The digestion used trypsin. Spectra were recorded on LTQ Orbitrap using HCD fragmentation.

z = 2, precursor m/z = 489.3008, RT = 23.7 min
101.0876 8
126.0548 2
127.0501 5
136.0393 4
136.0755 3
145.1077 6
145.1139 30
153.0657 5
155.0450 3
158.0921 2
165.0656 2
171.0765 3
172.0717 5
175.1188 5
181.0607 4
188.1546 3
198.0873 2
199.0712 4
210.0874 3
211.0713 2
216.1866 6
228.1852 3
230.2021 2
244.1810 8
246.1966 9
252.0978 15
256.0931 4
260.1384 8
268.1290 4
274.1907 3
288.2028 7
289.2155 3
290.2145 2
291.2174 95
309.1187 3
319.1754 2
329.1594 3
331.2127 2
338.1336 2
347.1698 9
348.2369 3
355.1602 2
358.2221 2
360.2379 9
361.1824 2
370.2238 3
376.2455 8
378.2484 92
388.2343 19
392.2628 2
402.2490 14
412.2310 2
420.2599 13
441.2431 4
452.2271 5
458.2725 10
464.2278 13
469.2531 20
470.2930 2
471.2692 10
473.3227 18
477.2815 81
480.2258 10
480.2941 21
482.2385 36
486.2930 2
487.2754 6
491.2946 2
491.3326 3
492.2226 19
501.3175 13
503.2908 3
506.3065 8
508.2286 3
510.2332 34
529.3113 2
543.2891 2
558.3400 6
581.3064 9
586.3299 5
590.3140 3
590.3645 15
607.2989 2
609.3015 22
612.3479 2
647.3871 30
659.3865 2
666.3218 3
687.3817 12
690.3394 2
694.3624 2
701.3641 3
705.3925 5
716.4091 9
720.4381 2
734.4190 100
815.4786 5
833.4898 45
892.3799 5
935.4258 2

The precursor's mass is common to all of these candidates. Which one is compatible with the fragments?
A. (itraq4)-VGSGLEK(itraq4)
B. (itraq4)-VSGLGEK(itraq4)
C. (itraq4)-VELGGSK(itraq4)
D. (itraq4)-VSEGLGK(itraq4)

Answer: B, (itraq4)-VSGLGEK(itraq4). b and y ions that find a matching peak: 8 for A, 12 for B, 5 for C and 7 for D.

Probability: 0.90
Interpreted peaks: 216.1866 is a(1), 244.1810 is b(1), 274.1907 is y(1)-NH3, 291.2174 is y(1), 331.2127 is b(2), 360.2379 is a(3), 370.2238 is b(3)-H2O, 388.2343 is b(3), 402.2490 is y(2)-H2O, 420.2599 is y(2), 473.3227 is a(4), 477.2815 is y(3), 480.2941 is prec-H2O++, 501.3175 is b(4), 558.3400 is b(5), 590.3645 is y(4), 647.3871 is y(5), 659.3865 is a(6), 687.3817 is b(6), 716.4091 is y(6)-H2O, 734.4190 is y(6)